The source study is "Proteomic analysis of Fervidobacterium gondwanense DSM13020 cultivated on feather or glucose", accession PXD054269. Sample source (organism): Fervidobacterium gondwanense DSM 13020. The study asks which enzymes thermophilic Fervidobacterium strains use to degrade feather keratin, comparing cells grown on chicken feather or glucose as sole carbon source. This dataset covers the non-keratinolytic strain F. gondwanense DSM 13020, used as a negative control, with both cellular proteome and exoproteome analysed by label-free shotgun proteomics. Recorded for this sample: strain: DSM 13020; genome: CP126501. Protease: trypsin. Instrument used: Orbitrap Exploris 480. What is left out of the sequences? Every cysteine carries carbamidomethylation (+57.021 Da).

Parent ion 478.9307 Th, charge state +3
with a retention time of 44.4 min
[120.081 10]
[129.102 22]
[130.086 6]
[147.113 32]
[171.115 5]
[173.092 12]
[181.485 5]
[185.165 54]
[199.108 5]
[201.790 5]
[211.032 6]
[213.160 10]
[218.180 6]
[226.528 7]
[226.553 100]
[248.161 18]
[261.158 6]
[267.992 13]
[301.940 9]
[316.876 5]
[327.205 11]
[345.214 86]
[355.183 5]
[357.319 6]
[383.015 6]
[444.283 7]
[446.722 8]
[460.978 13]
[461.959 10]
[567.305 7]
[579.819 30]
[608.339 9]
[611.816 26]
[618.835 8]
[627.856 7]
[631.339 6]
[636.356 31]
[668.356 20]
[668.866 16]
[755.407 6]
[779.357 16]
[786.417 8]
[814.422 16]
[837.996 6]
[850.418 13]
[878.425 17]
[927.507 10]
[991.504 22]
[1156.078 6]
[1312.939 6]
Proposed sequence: VIM(ox)RVDFNVPTK
Confidence: confident
PTMs: oxidation on M3
Calculated mass: 1433.7701 Da
Precursor error: +0.1 ppm
Matched intensity: 51%
Protein's organism: Fervidobacterium gondwanense
Order taken from the database: M3-N8
Fragment matches: 345.214 [y3], 185.165 [a2], 147.113 [y1], 636.356 [y11-CH4SO++], 579.819 [y10-CH4SO++], 611.816 [y10++], 991.504 [b8], 129.102 [y1-H2O], 668.356 [y11++], 248.161 [y2], 327.205 [y3-H2O], 927.507 [b8-CH4SO], 213.160 [b2], 120.081 [F immonium], 444.283 [y4], 130.086 [y1-NH3]